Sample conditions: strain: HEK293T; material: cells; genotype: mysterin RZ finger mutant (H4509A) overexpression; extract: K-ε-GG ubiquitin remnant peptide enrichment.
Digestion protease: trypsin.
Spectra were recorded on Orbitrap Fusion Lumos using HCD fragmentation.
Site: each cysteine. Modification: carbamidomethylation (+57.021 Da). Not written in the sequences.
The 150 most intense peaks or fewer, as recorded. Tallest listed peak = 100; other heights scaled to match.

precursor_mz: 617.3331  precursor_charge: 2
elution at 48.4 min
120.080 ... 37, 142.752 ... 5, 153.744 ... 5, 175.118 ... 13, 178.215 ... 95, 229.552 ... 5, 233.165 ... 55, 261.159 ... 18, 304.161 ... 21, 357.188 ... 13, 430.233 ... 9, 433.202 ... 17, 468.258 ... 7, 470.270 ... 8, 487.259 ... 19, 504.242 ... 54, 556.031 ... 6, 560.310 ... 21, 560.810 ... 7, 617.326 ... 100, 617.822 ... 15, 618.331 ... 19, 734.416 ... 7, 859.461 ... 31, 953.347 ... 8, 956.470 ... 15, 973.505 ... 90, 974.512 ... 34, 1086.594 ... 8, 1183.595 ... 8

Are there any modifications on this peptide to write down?
Yes, modified as follows: a diglycine remnant of ubiquitin on K4.

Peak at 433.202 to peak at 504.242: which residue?
Gap of 71.040 observed, consistent with residue mass 71.037 for alanine (A).

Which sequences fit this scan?
1) FLNK[GG]LAEER	99%

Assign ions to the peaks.
175.118 y(1); 304.161 y(2); 433.202 y(3); 504.242 y(4); 859.461 y(6); 430.233 y(6)++; 973.505 y(7); 487.259 y(7)++; 1086.594 y(8); 261.159 b(2); 956.470 y(7)-NH3; 357.188 b(3)-H2O; 233.165 a(2); 470.270 internal LNK[GG]; 120.080 Imm-F; 974.512 y(7) iso1

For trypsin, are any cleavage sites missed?
No, none.

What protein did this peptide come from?
Matrin-3 (MATR3, P43243), residues 833 to 841.

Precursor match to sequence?
Calc. m/z 617.3329, error +0.3 ppm.

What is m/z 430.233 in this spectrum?
Ion y(6)++ is the peak at m/z 430.233: the last 6 residues (KLAEER), charge 2+.